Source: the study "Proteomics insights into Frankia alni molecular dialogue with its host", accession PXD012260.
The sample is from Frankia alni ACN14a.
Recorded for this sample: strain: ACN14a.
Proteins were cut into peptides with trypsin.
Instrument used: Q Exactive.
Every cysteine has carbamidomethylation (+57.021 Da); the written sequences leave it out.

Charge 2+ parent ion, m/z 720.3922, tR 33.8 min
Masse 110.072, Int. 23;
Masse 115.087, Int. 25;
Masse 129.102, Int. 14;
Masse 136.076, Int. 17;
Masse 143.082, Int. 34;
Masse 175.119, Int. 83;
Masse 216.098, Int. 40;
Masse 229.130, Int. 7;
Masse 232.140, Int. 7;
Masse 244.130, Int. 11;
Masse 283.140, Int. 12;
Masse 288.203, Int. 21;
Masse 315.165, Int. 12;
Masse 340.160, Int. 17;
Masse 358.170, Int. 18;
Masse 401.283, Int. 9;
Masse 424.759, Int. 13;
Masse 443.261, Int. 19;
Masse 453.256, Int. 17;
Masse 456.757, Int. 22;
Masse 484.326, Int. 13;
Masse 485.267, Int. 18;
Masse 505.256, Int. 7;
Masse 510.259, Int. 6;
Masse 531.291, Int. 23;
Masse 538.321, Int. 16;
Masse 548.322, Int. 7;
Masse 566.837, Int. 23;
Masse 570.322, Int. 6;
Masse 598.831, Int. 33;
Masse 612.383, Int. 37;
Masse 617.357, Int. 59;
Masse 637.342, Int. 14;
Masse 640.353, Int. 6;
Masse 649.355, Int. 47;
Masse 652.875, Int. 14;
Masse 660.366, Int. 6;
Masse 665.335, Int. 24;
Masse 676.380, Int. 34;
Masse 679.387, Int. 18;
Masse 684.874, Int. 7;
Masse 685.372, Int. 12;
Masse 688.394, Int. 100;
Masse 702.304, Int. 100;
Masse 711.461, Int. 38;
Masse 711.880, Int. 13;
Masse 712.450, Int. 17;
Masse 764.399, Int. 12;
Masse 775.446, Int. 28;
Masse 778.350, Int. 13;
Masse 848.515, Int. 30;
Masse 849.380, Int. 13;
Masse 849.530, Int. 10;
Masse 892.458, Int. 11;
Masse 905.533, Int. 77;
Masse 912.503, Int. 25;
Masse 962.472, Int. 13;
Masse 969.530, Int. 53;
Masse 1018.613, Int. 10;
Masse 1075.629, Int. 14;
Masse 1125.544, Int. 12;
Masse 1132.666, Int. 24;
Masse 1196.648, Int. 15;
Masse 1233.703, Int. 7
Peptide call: AATGGLGHVQM[+15.9949]ILR (prob. 99%)
PTMs: oxidation on M11; Elemental formula: C61H106N20O18S; Theoretical neutral mass: 1438.7715 Da; Precursor mass error: -1.1 ppm; Bonds covered: 13 of 13; Protein match: Nitroreductase domain-containing protein (FRAAL1586, Q0RQD4); Taxon: Frankia alni; Precursor neutral mass: 1438.770 Da; Order taken from the database: none
What each peak is: 110.07 (imm H), 115.09 (a2), 143.08 (b2), 175.12 (y1), 244.13 (b3), 283.14 (b4-H2O), 288.20 (y2), 340.16 (b5-H2O), 358.17 (b5), 401.28 (y3), 424.76 (y7-CH4SO++), 456.76 (y7++), 484.33 (y4-CH4SO), 485.27 (y8++), 510.26 (b7-H2O), 531.29 (y4-NH3), 538.32 (y10-CH4SO++), 548.32 (y4), 570.32 (y10++), 598.83 (y11++), 612.38 (y5-CH4SO), 617.36 (y12-CH4SO++), 637.34 (a8), 640.35 (y12-H2O++), 649.36 (y12++), 652.88 (y13-CH4SO++), 665.34 (b8), 676.38 (y5), 684.87 (y13++), 688.39 (precursor-CH4SO++), 711.88 (precursor-NH3++), 764.40 (b9), 775.45 (y6), 892.46 (b10), 905.53 (y8-CH4SO), 912.50 (y7), 969.53 (y8), 1018.61 (y9-CH4SO), 1075.63 (y10-CH4SO), 1196.65 (y11), 1233.70 (y12-CH4SO)
Likely co-fragmented peptide: SQVYLAASDCAVR (2+, m/z 720.35): 216.10 (b2), 315.17 (b3), 505.26 (y4), 778.35 (y7), 962.47 (y9)